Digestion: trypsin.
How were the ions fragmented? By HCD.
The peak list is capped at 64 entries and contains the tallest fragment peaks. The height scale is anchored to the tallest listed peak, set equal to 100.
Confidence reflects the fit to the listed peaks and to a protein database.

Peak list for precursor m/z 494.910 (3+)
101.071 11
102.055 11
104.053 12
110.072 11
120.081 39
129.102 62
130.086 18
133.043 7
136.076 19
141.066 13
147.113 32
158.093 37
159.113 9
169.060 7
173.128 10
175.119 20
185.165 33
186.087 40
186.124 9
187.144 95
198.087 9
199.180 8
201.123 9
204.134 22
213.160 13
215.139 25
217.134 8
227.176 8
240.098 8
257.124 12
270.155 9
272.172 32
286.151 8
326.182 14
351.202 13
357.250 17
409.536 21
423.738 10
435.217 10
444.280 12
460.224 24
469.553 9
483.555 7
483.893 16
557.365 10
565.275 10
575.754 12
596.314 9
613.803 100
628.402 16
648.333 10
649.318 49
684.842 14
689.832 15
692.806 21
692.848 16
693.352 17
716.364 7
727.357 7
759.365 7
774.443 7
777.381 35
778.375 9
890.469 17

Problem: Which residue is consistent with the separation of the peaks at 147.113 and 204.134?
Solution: Between the peaks lies a gap of 57.021, matching glycine (G), for which the residue mass is 57.021.

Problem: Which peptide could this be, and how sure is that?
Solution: NAAPFRSEVC(+57.02)FGK (prob. 0.99)

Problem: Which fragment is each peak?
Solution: immonium E = 102.055, immonium F = 120.081, y1-H2O = 129.102, y1-NH3 = 130.086, immonium C(cam) = 133.043, y1 = 147.113, a2 = 158.093, b2-NH3 = 169.060, b2 = 186.087, y2-H2O = 186.124, y2 = 204.134, b3-NH3 = 240.098, b3 = 257.124, y3 = 351.202, y10+++ = 409.536, y9++ = 565.275, y10++ = 613.803, y11++ = 649.318, y12++ = 684.842, b7-NH3 = 727.357